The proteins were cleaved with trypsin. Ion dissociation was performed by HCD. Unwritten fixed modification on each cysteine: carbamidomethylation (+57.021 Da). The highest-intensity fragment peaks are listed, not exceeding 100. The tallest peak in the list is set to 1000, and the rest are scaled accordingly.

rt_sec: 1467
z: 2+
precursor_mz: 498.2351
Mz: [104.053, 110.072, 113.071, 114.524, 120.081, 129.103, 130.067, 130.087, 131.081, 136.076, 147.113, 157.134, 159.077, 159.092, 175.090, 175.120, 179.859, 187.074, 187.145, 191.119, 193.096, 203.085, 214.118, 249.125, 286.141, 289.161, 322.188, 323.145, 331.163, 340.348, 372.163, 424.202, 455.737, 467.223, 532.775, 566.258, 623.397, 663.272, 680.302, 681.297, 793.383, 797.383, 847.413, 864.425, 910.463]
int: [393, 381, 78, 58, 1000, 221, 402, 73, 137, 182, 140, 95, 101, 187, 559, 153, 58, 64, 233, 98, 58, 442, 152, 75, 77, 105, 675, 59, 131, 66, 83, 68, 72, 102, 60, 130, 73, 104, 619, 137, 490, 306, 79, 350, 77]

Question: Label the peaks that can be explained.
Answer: {"imm(M)": 104.053, "imm(F)": 120.081, "a2+": 175.090, "y1+": 175.120, "b2+": 203.085, "y2+": 322.188, "y7-NH3++": 424.202, "y4+": 566.258, "y5-NH3+": 663.272, "y5+": 680.302, "y6+": 793.383, "y7+": 864.425}

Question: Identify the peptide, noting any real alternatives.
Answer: {"MALNEDFR": 0.99}

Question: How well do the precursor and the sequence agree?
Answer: Calculated m/z: 498.2344; error: +1.4 ppm.

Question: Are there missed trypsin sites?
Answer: Missed sites: 0.